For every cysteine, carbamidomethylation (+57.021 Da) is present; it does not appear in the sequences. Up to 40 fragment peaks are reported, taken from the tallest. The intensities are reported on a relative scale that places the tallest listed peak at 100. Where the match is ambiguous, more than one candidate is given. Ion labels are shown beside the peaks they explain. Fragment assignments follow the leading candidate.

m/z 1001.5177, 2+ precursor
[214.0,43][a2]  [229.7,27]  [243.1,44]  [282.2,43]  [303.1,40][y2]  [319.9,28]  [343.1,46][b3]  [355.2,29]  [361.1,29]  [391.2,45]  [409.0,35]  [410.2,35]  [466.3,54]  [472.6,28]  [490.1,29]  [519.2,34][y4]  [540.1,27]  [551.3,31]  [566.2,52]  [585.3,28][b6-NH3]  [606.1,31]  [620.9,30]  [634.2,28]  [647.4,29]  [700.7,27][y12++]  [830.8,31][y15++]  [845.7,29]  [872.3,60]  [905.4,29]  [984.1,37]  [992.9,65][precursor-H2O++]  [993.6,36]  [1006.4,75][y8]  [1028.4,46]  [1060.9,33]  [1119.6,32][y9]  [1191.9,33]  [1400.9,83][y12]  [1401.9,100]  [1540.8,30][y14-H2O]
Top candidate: QLTTGTPIALMIENTDQR
Confidence: good
Alternative assignments: none in contention
Molecular formula: C84H144N24O30S
Precursor error: +0.4 ppm
Bond coverage: 6 of 17
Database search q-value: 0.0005
Protein: Chorismate synthase (aroC, A9W6U7)
Taxon: Methylorubrum extorquens
Order taken from the database: Q1-T3, T4-T6, P7-A9, M11-N14, T15-D16, Q17-R18

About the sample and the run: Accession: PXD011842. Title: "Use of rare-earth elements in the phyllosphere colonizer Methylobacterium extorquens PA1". Species: Methylorubrum extorquens PA1. Recorded for this sample: strain: PA1; material: bacterial cells. Digestion was done with trypsin. Spectra were recorded on Orbitrap Fusion using HCD fragmentation. MS2 resolution: low (0.5 m/z tolerance).